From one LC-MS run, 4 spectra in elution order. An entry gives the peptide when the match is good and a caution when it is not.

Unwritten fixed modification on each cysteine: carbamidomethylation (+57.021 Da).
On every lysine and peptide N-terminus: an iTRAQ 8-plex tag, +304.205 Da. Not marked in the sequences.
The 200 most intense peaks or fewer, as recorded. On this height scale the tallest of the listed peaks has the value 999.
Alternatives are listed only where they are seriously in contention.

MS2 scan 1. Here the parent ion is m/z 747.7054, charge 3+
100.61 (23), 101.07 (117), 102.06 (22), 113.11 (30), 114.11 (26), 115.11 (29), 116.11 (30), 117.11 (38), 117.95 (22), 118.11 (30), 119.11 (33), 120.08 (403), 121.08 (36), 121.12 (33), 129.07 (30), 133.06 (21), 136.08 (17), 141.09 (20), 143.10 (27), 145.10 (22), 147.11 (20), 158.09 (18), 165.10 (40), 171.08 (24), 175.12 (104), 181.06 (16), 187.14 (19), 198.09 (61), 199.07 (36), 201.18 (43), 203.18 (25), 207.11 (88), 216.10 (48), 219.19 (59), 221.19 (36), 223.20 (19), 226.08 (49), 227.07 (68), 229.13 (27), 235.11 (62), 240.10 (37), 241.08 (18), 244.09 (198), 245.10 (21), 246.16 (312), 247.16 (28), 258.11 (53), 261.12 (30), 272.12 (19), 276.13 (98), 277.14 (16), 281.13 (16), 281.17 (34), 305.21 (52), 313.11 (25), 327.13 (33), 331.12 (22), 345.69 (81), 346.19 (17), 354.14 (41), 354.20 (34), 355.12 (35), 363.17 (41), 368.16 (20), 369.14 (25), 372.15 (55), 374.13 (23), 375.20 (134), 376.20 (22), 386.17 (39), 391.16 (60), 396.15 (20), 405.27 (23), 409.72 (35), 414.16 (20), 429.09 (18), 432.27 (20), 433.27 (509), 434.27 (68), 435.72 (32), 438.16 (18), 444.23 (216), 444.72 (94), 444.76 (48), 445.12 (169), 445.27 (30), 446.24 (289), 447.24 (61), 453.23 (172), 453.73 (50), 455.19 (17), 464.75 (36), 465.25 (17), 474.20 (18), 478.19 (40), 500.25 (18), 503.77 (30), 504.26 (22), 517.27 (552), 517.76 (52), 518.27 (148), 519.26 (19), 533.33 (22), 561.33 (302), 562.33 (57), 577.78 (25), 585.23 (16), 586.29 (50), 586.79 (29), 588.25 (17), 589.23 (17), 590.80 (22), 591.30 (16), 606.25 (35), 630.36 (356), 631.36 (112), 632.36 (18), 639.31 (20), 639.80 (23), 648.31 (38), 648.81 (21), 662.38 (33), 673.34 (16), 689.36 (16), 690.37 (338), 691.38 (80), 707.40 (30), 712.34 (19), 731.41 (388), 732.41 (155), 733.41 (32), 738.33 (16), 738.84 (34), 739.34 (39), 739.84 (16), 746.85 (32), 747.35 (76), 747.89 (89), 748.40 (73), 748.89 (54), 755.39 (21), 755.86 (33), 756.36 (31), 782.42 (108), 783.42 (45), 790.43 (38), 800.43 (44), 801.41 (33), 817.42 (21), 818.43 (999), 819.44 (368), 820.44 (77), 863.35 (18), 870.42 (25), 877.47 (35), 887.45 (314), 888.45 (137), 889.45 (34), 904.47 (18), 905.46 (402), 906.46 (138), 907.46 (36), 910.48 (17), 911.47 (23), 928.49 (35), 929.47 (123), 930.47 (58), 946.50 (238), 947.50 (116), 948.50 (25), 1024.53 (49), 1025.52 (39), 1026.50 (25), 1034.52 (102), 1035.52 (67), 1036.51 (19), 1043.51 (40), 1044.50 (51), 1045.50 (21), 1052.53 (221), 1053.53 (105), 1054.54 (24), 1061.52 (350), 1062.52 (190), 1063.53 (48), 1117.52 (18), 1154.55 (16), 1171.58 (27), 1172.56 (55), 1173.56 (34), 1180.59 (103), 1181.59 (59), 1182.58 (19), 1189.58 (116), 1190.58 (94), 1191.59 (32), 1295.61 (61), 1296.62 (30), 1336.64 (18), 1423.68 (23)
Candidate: QQEQSFQDQSTLAAEAR
Confidence: 99%
PTMs: only the fixed ones | Theoretical neutral mass: 2240.0976 Da | Bond coverage: 16 of 16 | Measured neutral mass: 2240.094 Da
Identified fragments: b4 = 818.43, y5 = 517.27, b1 = 433.27, b5 = 905.46, y7 = 731.41, b4+i = 819.44, y6 = 630.36, y10 = 1061.52, b3 = 690.37, b5-H2O = 887.45, y2 = 246.16, b2 = 561.33, y4 = 446.24, y9 = 946.50, b6 = 1052.53, int(QD) = 244.09, y10+i = 1062.52, y7+i = 732.41, y5+i = 518.27, b5+i = 906.46, b5-H2O+i = 888.45, y3 = 375.20, y9-NH3 = 929.47, imm. Q = 101.07, y9+i = 947.50, y11 = 1189.58, y6+i = 631.36, b6+i = 1053.53, y1 = 175.12, b7 = 1180.59, b6-H2O = 1034.52, int(FQ) = 276.13, y11+i = 1190.58, int(SF-CO) = 207.11, b3+i = 691.38, b4+2i = 820.44, b1+i = 434.27, b6-H2O+i = 1035.52, int(SF) = 235.11, b8 = 1295.61, y4+i = 447.24, int(QS-H2O) = 198.09, int(FQD) = 391.16, b7+i = 1181.59, y9-NH3+i = 930.47, b2+i = 562.33, y11-NH3 = 1172.56, int(QDQ) = 372.15, int(QE) = 258.11, whole tag = 305.21, y10-NH3 = 1044.50, y11-H2O^2 = 586.29, a6 = 1024.53, int(QS) = 216.10, y10+2i = 1063.53, b4-H2O = 800.43, int(QSF) = 363.17, y10-H2O = 1043.51, int(SFQD) = 478.19, int(QEQ) = 386.17, a4 = 790.43, tag reporter = 117.11, int(QE-H2O) = 240.10, y9-H2O^2 = 464.75, b5+2i = 907.46, a5 = 877.47, y9-H2O = 928.49, y8^2 = 409.72, y11-NH3+i = 1173.56, b5-H2O+2i = 889.45, a3 = 662.38, tag reporter = 119.11, b4-NH3 = 801.41, tag reporter = 121.12, y7+2i = 733.41, y11+2i = 1191.59, b8+i = 1296.62, tag reporter = 113.11, tag reporter = 118.11, tag reporter = 116.11, y11-H2O^2+i = 586.79, tag reporter = 115.11, y2+i = 247.16, y11-H2O = 1171.58, y2-NH3 = 229.13, tag reporter = 114.11, int(DQS-H2O) = 313.11, y9+2i = 948.50, b6+2i = 1054.54, a1 = 405.27, b9 = 1423.68, int(DQS) = 331.12, a2 = 533.33, imm. E = 102.06, y3+i = 376.20, y10-NH3+i = 1045.50, int(QD)+i = 245.10, int(QEQ-H2O) = 368.16, int(AAE) = 272.12, b7+2i = 1182.58, y13^2 = 712.34, b6-H2O+2i = 1036.51, y5-NH3 = 500.25, y1-NH3 = 158.09, y6+2i = 632.36, y12 = 1336.64, y9-H2O^2+i = 465.25, int(FQ)+i = 277.14, b3-NH3 = 673.34

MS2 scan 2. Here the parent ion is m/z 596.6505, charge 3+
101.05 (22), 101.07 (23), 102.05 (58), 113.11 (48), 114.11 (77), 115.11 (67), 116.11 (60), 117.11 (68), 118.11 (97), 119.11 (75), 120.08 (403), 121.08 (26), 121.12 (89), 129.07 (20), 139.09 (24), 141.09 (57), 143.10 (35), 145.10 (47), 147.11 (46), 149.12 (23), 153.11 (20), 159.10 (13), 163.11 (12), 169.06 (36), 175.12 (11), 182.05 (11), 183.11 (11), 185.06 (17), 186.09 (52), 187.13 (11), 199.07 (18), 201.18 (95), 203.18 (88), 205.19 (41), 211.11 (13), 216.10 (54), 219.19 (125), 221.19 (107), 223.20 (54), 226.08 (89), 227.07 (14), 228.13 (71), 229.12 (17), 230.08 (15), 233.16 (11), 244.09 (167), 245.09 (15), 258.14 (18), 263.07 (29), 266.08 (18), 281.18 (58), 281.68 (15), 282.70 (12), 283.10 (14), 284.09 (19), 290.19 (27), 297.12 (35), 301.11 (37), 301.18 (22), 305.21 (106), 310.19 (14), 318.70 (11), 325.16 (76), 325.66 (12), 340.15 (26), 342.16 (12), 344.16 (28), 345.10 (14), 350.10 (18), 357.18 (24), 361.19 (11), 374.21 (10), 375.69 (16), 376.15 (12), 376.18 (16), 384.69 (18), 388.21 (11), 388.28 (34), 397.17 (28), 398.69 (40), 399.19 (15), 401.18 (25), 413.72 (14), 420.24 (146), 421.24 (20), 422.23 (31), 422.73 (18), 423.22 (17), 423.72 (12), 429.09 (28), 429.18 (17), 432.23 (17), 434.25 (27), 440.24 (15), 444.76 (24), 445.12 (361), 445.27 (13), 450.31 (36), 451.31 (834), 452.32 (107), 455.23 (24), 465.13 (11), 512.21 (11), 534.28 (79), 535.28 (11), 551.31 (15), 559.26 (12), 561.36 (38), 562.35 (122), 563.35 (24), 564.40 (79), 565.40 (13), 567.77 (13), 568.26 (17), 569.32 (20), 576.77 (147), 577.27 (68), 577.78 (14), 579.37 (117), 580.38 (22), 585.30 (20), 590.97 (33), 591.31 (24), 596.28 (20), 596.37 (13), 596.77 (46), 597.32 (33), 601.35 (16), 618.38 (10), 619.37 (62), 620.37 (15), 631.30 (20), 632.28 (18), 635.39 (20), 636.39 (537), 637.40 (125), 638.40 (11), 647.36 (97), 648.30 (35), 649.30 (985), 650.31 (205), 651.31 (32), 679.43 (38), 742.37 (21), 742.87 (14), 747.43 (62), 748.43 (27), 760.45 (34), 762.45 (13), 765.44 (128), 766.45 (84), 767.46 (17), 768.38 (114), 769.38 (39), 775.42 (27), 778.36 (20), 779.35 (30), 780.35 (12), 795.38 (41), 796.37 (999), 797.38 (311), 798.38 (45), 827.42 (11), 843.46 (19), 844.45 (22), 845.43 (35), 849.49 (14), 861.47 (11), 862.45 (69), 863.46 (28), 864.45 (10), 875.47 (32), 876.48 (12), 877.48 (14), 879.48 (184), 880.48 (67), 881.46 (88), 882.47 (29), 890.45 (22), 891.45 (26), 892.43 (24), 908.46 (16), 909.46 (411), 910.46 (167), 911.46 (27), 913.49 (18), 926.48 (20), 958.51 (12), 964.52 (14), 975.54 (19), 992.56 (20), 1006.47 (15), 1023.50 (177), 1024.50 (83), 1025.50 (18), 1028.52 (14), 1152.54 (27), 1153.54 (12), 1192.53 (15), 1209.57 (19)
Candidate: DNDFINEGQK
Confidence: 50%
Runners-up: DNDFLNEGQK (prob. 50%)
Measured neutral mass: 1786.930 Da
Identified fragments (first sequence): b4 = 796.37, b3 = 649.30, y1 = 451.31, y3 = 636.39, b5 = 909.46, b4+i = 797.38, b3+i = 650.31, y5 = 879.48, b6 = 1023.50, b5+i = 910.46, int(NE) = 244.09, b1 = 420.24, y4 = 765.44, y3+i = 637.40, y2-NH3 = 562.35, y2 = 579.37, a4 = 768.38, y1+i = 452.32, whole tag = 305.21, tag reporter = 118.11, int(NE-H2O) = 226.08, tag reporter = 121.12, a5 = 881.46, y4+i = 766.45, b6+i = 1024.50, b2 = 534.28, tag reporter = 114.11, tag reporter = 119.11, int(IN) = 228.13, y5-NH3 = 862.45, tag reporter = 117.11, y5+i = 880.48, tag reporter = 115.11, y3-NH3 = 619.37, y4-H2O = 747.43, tag reporter = 116.11, imm. E = 102.05, int(NE-CO) = 216.10, int(GQ) = 186.09, tag reporter = 113.11, b4+2i = 798.38, a4+i = 769.38, y2-H2O = 561.36, int(NEG) = 301.11, prec-NH3^3 = 590.97, b3+2i = 651.31, b4-NH3 = 779.35, a5+i = 882.47, y5-NH3+i = 863.46, b7 = 1152.54, b5+2i = 911.46, y2^2 = 290.19, y4-H2O+i = 748.43, b5-H2O = 891.45, b5-NH3 = 892.43, y2-NH3+i = 563.35, prec-NH3^3+i = 591.31, int(INE) = 357.18, imm. Q = 101.07, y2+i = 580.38, b4-H2O = 778.36, y6 = 992.56, b1+i = 421.24, b3-H2O = 631.30, b8 = 1209.57, y6-NH3 = 975.54, b6+2i = 1025.50, b3-NH3 = 632.28, int(NEGQ) = 429.18, y4+2i = 767.46, int(DFI) = 376.18, y5^2 = 440.24, y2-NH3^2 = 281.68, int(ND) = 230.08, y3-NH3+i = 620.37, int(NE)+i = 245.09, b8-NH3 = 1192.53, b6-NH3 = 1006.47, int(NEG-H2O) = 283.10, y3-NH3^2 = 310.19, b7+i = 1153.54, b4-NH3+i = 780.35, b2+i = 535.28, y5-H2O = 861.47, y3^2 = 318.70, y3+2i = 638.40, y3-H2O = 618.38, y5-NH3+2i = 864.45, y4-H2O^2 = 374.21

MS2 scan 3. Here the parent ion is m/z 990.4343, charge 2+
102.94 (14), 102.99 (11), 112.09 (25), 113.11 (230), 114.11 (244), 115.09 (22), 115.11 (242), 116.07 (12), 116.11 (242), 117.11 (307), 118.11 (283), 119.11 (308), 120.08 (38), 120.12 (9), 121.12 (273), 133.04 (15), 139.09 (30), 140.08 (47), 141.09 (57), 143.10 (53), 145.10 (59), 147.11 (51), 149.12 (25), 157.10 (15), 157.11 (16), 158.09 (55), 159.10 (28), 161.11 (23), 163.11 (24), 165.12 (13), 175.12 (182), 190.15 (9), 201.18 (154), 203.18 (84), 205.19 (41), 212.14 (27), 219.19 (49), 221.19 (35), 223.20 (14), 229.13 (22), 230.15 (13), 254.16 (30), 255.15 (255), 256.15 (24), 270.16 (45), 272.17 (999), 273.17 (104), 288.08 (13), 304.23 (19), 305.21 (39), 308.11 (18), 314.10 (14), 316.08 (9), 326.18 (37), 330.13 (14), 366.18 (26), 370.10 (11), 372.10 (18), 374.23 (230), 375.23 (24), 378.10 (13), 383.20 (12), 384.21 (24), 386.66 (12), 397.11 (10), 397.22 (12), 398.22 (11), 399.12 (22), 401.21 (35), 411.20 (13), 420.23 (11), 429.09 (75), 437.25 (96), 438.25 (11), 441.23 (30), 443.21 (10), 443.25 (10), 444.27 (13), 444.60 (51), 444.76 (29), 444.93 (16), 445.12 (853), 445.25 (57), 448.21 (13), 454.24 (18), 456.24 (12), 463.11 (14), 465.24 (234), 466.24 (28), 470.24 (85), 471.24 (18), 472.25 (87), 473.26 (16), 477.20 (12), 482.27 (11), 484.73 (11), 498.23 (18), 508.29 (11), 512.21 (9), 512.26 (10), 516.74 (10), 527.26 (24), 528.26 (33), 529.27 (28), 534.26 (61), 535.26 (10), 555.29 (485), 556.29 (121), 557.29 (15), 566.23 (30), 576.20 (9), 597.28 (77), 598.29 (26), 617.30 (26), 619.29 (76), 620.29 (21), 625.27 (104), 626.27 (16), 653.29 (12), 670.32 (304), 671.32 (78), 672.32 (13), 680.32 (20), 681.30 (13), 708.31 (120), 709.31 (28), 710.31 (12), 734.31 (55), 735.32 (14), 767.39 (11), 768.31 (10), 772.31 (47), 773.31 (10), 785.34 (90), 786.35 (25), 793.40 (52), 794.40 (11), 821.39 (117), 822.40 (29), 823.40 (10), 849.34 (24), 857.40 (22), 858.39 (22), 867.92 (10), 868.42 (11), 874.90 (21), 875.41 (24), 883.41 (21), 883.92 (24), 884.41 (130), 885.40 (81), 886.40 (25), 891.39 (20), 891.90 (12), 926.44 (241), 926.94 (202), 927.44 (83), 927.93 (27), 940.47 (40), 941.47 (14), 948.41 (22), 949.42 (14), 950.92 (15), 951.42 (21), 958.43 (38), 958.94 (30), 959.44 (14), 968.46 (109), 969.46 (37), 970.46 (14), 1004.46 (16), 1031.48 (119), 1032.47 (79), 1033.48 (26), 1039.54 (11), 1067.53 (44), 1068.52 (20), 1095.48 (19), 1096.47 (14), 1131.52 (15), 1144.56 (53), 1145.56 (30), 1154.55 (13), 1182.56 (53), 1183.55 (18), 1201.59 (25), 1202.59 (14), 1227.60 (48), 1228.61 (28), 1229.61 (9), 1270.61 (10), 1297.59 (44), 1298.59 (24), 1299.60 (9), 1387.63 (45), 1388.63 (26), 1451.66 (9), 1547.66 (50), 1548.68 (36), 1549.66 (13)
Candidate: CCM[Oxidation]LFVDDM[Oxidation]AEPR
Confidence: 99%
PTMs: oxidation on M3 and oxidation on M9 | Theoretical neutral mass: 1978.8564 Da | Bond coverage: 12 of 12 | Measured neutral mass: 1978.854 Da
Identified fragments: y2 = 272.17, y5-CH4SO = 555.29, tag reporter = 119.11, tag reporter = 117.11, y6-CH4SO = 670.32, tag reporter = 118.11, tag reporter = 121.12, y2-NH3 = 255.15, tag reporter = 114.11, tag reporter = 115.11, tag reporter = 116.11, b1 = 465.24, tag reporter = 113.11, y1 = 175.12, y8-CH4SO = 884.41, y5-CH4SO+i = 556.29, b3-CH4SO = 708.31, y9-CH4SO = 1031.48, b4-CH4SO = 821.39, b5-CH4SO = 968.46, y2+i = 273.17, b2 = 625.27, a1 = 437.25, y7-CH4SO = 785.34, y4 = 472.25, b4 = 885.40, y9-CH4SO+i = 1032.47, y6-CH4SO+i = 671.32, a2 = 597.28, y5 = 619.29, y1-NH3 = 158.09, y6 = 734.31, b7-CH4SO = 1182.56, y10-CH4SO = 1144.56, b3 = 772.31, b8-CH4SO = 1297.59, b6-CH4SO = 1067.53, whole tag = 305.21, prec-CH4SO^2 = 958.43, b5-CH4SO+i = 969.46, y3 = 401.21, prec-CH4SO^2+i = 958.94, y2-H2O = 254.16, y10-CH4SO+i = 1145.56, b4-CH4SO+i = 822.40, b1+i = 466.24, b3-CH4SO+i = 709.31, y9-CH4SO+2i = 1033.48, y7-CH4SO+i = 786.35, imm. R-NH3 = 112.09, b4+i = 886.40, y2-NH3+i = 256.15, b8-CH4SO+i = 1298.59, y7 = 849.34, y8 = 948.41, a4 = 857.40, a4+i = 858.39, y5+i = 620.29, b6-CH4SO+i = 1068.52, y9 = 1095.48, b7-CH4SO+i = 1183.55, y4-H2O = 454.24, y4+i = 473.26, y1-H2O = 157.11, b2+i = 626.27, imm. C(cam) = 133.04, y5-CH4SO+2i = 557.29, b6 = 1131.52, y8+i = 949.42, int(VDD) = 330.13, b5-CH4SO+2i = 970.46, y6+i = 735.32, y9+i = 1096.47, prec-CH4SO^2+2i = 959.44, y6-CH4SO+2i = 672.32, int(DDM[Oxidation]) = 378.10, y3-H2O = 383.20, int(FVDD) = 477.20, b3-CH4SO+2i = 710.31, a1+i = 438.25, b3+i = 773.31, b4-CH4SO+2i = 823.40, tag reporter = 120.12, b8-CH4SO+2i = 1299.60

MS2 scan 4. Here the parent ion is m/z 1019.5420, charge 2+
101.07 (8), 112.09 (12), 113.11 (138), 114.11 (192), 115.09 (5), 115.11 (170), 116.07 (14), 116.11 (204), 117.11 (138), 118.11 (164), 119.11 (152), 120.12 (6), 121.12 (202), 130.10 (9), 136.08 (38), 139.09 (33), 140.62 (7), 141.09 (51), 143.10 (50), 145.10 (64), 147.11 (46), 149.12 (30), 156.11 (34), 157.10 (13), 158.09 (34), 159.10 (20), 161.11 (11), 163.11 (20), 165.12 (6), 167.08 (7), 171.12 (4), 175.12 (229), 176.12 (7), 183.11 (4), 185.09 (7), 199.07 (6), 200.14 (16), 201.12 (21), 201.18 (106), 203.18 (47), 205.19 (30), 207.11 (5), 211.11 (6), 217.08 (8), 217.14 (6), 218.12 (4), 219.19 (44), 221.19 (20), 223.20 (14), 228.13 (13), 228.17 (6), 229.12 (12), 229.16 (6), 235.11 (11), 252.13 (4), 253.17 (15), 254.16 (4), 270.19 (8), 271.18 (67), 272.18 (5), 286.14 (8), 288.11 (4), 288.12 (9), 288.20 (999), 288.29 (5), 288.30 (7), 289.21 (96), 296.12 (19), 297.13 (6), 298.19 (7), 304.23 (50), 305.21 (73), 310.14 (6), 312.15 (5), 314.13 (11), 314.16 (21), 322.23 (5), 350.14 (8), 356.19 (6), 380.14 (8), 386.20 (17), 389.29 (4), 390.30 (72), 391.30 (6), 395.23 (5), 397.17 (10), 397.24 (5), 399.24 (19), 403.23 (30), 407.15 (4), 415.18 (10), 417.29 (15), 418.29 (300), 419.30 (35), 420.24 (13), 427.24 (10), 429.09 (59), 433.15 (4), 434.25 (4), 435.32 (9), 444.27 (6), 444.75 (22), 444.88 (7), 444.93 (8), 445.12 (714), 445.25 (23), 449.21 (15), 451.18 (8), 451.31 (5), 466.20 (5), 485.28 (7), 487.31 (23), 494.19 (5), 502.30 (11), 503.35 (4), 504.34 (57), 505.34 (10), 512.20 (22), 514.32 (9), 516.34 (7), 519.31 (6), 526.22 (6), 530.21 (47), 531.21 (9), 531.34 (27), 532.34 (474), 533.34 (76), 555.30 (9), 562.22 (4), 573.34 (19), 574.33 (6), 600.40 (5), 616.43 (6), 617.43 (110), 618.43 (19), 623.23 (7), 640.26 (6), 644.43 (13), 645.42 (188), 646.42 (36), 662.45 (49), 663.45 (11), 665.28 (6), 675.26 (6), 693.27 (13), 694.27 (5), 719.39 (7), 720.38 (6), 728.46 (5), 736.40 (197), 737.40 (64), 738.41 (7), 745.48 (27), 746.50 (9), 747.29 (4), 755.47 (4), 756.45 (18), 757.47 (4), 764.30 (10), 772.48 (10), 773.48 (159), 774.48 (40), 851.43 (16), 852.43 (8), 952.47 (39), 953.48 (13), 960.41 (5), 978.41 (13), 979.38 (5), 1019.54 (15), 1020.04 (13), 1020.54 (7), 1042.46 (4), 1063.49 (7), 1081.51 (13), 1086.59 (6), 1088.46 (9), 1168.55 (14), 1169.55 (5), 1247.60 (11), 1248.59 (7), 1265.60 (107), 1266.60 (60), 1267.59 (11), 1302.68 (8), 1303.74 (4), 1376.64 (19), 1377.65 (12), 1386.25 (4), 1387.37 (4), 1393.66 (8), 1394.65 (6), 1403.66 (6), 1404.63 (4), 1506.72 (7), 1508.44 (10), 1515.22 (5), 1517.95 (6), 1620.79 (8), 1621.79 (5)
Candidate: LNIQPSETDYAVDIR
Confidence: 99%
PTMs: only the fixed ones | Theoretical neutral mass: 2037.0685 Da | Bond coverage: 14 of 14 | Measured neutral mass: 2037.069 Da
Identified fragments: y2 = 288.20, b2 = 532.34, b1 = 418.29, y1 = 175.12, tag reporter = 116.11, tag reporter = 121.12, y6 = 736.40, tag reporter = 114.11, b3 = 645.42, tag reporter = 115.11, tag reporter = 118.11, b4 = 773.48, tag reporter = 119.11, tag reporter = 113.11, tag reporter = 117.11, a3 = 617.43, y11 = 1265.60, y2+i = 289.21, b2+i = 533.34, whole tag = 305.21, a1 = 390.30, y2-NH3 = 271.18, y6+i = 737.40, y11+i = 1266.60, a2 = 504.34, int(PSETD) = 530.21, b4+i = 774.48, y8 = 952.47, imm. Y = 136.08, b3+i = 646.42, b1+i = 419.30, y1-NH3 = 158.09, y3 = 403.23, a4 = 745.48, int(DI-CO) = 201.12, a3+i = 618.43, y12-NH3 = 1376.64, int(PSE-H2O) = 296.12, y5 = 573.34, b4-NH3 = 756.45, y3-NH3 = 386.20, y7 = 851.43, int(NI-CO) = 200.14, prec^2 = 1019.54, int(DYAV) = 449.21, y10 = 1168.55, int(PS-CO) = 157.10, y8+i = 953.48, prec^2+i = 1020.04, y9 = 1081.51, int(PSETDY) = 693.27, int(NI) = 228.13, imm. R-NH3 = 112.09, y12-NH3+i = 1377.65, int(DI) = 229.12, int(PSE) = 314.13, y4 = 502.30, int(YA) = 235.11, y11+2i = 1267.59, a2+i = 505.34, int(PSET) = 415.18, int(PSETD)+i = 531.21, a4+i = 746.50, b2-H2O = 514.32, int(TDY) = 380.14, y2-H2O = 270.19, y14 = 1620.79, int(AVD) = 286.14, y12 = 1393.66, y7+i = 852.43, int(TDYA) = 451.18, b9 = 1302.68, int(DYA) = 350.14, int(SE) = 217.08, imm. Q = 101.07, y1+i = 176.12, y6+2i = 738.41, y4-NH3 = 485.28, prec^2+2i = 1020.54, int(PS) = 185.09, int(PS-H2O) = 167.08, y12+i = 1394.65, tag reporter = 120.12, int(NIQ) = 356.19, y5+i = 574.33, int(PSE-H2O)+i = 297.13, a1+i = 391.30, int(SE-H2O) = 199.07, int(PSETDY)+i = 694.27, y2-NH3+i = 272.18, int(YA-CO) = 207.11, y14+i = 1621.79, y10+i = 1169.55, b4-H2O = 755.47, int(AV) = 171.12, int(SETD) = 433.15, b4-NH3+i = 757.47

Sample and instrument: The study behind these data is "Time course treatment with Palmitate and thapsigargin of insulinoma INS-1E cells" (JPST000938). Organism(s): Rattus rattus. The sample: material: INS-1E insulinoma cells; strain: INS-1E. Digestion of the proteins employed trypsin. The fragmentation method was HCD, and the measurements were made on LTQ Orbitrap Velos.